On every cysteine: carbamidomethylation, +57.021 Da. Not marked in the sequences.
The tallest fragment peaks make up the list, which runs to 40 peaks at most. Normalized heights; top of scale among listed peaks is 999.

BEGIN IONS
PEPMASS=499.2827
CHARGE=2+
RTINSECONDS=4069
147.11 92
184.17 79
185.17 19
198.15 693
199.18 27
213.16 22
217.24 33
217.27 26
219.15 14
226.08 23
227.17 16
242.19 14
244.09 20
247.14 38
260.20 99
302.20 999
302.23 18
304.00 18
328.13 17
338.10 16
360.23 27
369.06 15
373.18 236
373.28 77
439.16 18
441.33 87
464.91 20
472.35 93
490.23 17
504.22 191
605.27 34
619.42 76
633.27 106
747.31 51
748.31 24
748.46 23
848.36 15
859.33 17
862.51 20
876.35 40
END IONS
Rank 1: [-17.0265]-QDEAVILVK
How sure: 0.85
Not ruled out: [-17.0265]-QDEAVIVLK - 0.05
Mods: cyclisation to pyroglutamate on the N-terminus | Precursor mass error: +1.7 ppm | Share of listed intensity explained: 6% | Cleavages seen: 2 of 8 | Protein: Reticulon (RTN4, F1N405) | Organism: Bos taurus | Order not shown by the fragments: Q1-V5, I6-V8
Peak identities under the best match: {"y1": 147.11, "y4": 472.35, "b3-H2O": 338.10}
Apparently also in the isolation window: RTDMENEFVIIK [z=3] - y2 260.20, b3 373.18, y3 373.28, b4 504.22, y5 619.42, b5 633.27, b6 747.31, y6 748.46, y7 862.51, b7 876.35

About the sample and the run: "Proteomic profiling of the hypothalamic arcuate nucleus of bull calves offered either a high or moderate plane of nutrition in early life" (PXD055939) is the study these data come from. The sample under study is from Bos taurus. Experimental condition: material: hypothalamic arcuate nucleus. The protease here was trypsin. Measured on Q Exactive HF (HCD).